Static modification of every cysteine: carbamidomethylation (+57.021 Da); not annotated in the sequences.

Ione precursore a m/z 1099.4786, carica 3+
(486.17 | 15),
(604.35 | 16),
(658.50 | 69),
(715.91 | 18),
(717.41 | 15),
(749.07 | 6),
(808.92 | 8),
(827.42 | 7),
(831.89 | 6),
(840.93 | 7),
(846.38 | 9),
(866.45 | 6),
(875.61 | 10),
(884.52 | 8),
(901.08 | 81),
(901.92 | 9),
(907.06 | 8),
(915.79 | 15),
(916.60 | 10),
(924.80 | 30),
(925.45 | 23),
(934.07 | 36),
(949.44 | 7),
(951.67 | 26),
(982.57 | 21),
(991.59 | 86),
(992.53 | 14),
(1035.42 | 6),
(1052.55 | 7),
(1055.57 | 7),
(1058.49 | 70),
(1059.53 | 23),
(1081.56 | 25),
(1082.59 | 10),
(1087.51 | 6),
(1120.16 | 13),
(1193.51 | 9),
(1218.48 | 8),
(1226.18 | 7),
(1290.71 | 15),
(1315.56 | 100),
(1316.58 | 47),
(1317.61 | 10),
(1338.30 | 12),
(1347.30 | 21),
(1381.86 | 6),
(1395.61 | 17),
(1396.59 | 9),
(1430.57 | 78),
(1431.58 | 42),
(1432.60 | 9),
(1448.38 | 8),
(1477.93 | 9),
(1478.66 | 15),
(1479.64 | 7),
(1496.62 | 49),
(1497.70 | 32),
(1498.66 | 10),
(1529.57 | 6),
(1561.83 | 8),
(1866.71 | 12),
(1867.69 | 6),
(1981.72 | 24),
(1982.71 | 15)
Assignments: 604.35 y5, 717.41 y6 +I, 846.38 y7 +E, 1058.49 y9 +PD, 1218.48 y10 +C, 1315.56 y11 +P, 658.50 y11^2+, 1430.57 y12 +D, 715.91 y12^2+, 1529.57 y13 +V, 808.92 y14^2+ +S, 901.08 y16^2+ +PS, 951.67 y17^2+ +T, 1052.55 y19^2+ +SD, 1477.93 y26^2+, 949.44 b8, 1193.51 b10 +ED, 1395.61 b12 +SD, 1496.62 b13 +T, 749.07 b13^2+, 840.93 b15^2+ +PS, 884.52 b16^2+ +S, 1866.71 b17 +V, 934.07 b17^2+, 1981.72 b18 +D, 991.59 b18^2+, 1120.16 b20^2+ +PC, 1226.18 b22^2+ +PD, 1290.71 b23^2+ +E, 1347.30 b24^2+ +I, 1448.38 b26^2+ +SD, 1561.83 b28^2+ +VQ, 1478.66 b13-H2O, 831.89 b15-H2O^2+, 875.61 b16-H2O^2+, 924.80 b17-H2O^2+, 982.57 b18-H2O^2+, 1338.30 b24-H2O^2+, 1059.53 y9 13C, 1316.58 y11 13C, 1396.59 b12 13C, 1431.58 y12 13C, 1867.69 b17 13C, 1982.71 b18 13C
Proposed peptide: LTQPHAWDEDSDTPSSVDPCPDEISDVQR
Confidence: near certain, 99%
Other possibilities: none close
Formula: C137H206N38O55S | Monoisotopic mass: 3295.4211 Da | Matched intensity: 82% | Cleavages seen: 16 of 28 | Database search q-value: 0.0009 | Order not fixed by the main ion series: L1-Q3, P4-D8, E9-D10, S11-D12, P14-S15, P21-D22, S25-D26, V27-Q28

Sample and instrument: Recorded for this sample: run type: standard; material: synthetic tryptic peptide pool. Mass spectrometer Orbitrap Fusion ETD, fragmentation CID. Fragment tolerance: 0.5 m/z. Material: synthetic peptides.